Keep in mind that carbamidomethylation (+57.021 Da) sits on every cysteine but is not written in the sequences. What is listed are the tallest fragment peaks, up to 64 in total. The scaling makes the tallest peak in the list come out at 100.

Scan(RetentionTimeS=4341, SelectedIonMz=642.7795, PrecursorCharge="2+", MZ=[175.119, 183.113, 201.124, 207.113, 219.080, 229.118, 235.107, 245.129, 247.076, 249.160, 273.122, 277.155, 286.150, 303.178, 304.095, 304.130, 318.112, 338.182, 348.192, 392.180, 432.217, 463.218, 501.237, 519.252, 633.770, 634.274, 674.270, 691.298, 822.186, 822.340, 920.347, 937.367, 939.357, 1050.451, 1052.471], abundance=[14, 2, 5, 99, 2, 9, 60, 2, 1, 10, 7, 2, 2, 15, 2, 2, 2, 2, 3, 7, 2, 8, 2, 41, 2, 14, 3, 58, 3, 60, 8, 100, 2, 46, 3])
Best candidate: AYIDMGDSEGAR
Assignment confidence: confident, 99%
Mods: none
Theoretical neutral mass: 1283.5452 Da
Precursor error: -0.6 ppm
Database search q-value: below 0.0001
Protein match: Motility hub protein FimV (fimV, Q9HZA6)
Protein positions: 882-893
Taxon: Pseudomonas aeruginosa
Annotated peaks: 175.119 y1+ | 201.124 int. ID-CO | 207.113 a2+ | 219.080 int. DM-CO | 229.118 int. ID | 235.107 b2+ | 247.076 int. DM | 249.160 int. YI-CO | 277.155 int. YI | 286.150 y3-NH3+ | 303.178 y3+ | 304.095 int. DMG | 348.192 b3+ | 392.180 int. YID | 432.217 y4+ | 463.218 b4+ | 501.237 y5-H2O+ | 519.252 y5+ | 633.770 precursor-H2O++ | 634.274 y6+ | 674.270 y7-NH3+ | 691.298 y7+ | 822.340 y8+ | 920.347 y9-NH3+ | 937.367 y9+ | 1050.451 y10+

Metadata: Sample from Pseudomonas aeruginosa PAO1. The sample: material: cells; medium: M9 minimal medium; time: 16 h (mid-log phase). The digest was prepared with trypsin. The instrument used was Q Exactive.